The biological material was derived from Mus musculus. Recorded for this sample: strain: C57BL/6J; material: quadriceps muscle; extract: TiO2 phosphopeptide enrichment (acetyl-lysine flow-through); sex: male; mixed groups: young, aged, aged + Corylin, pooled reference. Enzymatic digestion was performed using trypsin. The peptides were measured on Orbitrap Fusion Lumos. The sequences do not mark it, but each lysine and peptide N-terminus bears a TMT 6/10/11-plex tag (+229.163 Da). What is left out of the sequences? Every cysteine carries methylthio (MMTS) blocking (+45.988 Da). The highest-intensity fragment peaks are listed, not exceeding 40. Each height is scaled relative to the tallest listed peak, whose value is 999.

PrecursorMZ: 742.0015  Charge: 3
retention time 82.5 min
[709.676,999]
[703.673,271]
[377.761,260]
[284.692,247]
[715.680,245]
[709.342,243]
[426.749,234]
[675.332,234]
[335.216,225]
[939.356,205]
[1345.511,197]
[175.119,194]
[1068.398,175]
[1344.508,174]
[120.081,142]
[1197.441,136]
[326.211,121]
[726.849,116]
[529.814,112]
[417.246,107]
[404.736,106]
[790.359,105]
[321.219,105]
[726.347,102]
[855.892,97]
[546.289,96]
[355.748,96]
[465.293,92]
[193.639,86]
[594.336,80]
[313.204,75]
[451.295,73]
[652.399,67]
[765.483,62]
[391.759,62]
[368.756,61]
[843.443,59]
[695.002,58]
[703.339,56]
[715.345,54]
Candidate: RLS[Phospho]TIFEECDEELER
Assignment confidence: 95%
Modifications: phosphorylation on S3
Calculated mass: 2222.9792 Da
Precursor mass error: +1.6 ppm
Intensity explained: 50%
Bonds covered: 10 of 14
Precursor neutral mass: 2222.983 Da
Labelled peaks: 175.119 = y1, 417.246 = y3, 546.289 = y4, 675.332 = y5, 790.359 = y6, 939.356 = y7, 1068.398 = y8, 1197.441 = y9, 1344.508 = y10, 193.639 = b1(2+), 284.692 = b3-H3PO4(2+), 335.216 = b4-H3PO4(2+), 391.759 = b5-H3PO4(2+), 465.293 = b6-H3PO4(2+), 529.814 = b7-H3PO4(2+), 594.336 = b8-H3PO4(2+), 726.347 = b10-H3PO4(2+), 709.342 = precursor-H3PO4(3+), 120.081 = imm F, 726.849 = b10-H3PO4(2+)+i, 1345.511 = y10+i